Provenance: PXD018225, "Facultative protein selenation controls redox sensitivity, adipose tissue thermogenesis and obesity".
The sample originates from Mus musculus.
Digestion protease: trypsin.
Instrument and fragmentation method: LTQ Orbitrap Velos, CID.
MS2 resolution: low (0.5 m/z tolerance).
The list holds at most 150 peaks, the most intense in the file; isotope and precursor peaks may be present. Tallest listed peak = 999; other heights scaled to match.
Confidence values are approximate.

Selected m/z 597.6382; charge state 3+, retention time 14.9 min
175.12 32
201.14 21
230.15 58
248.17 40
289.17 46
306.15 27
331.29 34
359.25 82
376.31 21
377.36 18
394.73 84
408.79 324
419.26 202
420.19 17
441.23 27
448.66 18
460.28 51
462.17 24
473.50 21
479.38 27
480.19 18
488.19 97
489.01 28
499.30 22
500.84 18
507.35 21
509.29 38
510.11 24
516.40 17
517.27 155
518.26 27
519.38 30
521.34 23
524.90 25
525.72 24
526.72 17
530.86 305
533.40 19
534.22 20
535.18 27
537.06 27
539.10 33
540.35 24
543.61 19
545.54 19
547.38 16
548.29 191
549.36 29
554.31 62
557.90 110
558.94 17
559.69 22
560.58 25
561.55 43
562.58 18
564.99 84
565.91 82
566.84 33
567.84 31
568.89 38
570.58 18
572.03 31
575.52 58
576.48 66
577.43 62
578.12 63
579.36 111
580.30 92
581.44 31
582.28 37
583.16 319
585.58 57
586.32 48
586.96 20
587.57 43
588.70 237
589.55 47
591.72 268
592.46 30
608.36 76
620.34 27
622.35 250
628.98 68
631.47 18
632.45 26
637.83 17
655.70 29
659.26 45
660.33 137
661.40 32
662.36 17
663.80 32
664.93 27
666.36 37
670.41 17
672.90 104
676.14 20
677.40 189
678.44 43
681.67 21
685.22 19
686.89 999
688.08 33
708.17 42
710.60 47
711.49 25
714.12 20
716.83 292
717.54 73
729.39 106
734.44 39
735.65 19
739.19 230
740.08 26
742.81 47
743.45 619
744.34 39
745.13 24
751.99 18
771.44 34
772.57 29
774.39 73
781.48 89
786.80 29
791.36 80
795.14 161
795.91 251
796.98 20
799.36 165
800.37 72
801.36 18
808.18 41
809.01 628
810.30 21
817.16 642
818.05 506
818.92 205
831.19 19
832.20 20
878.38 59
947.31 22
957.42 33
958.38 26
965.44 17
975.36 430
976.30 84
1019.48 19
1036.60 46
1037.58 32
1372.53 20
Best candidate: (+229.16)-ETGE(+14.02)RPSNEEIMR
Estimated probability: 85%
Alternative assignments: (+229.16)-ETGER(+14.02)PSNEEIMR [5%]
Localization is not certain.
PTMs: a TMT 6/10/11-plex tag on the N-terminus and methylation on E4
Calculated monoisotopic mass: 1789.8832 Da
Precursor error: +5.4 ppm
Explained intensity: 46%
Cleavages seen: 12 of 12
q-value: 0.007
Protein match: Mitochondrial proton/calcium exchanger protein (Letm1, Q9Z2I0)
Organism: Mus musculus
Precursor neutral mass: 1789.893 Da
Order not fixed by the main ion series: none
Labelled peaks under the best match: 686.89 [b10^2+] | 809.01 [b12^2+] | 743.45 [b11^2+] | 975.36 [y8] | 408.79 [b5^2+] | 716.83 [y12^2+] | 591.72 [parent-18^3+] | 622.35 [b9^2+] | 419.26 [y3] | 548.29 [y4] | 677.40 [y5] | 799.36 [b5-17] | 517.27 [b3] | 660.33 [b4] | 557.90 [b8^2+] | 488.19 [y8^2+] | 976.30 [y8 M+1] | 359.25 [b1] | 791.36 [y6] | 800.37 [b5-17 M+1] | 878.38 [y7] | 460.28 [b2] | 289.17 [y2-17] | 678.44 [y5 M+1] | 666.36 [y11^2+] | 661.40 [b4 M+1] | 175.12 [y1] | 549.36 [y4 M+1] | 518.26 [b3 M+1] | 306.15 [y2] | 499.30 [b3-18] | 420.19 [y3 M+1]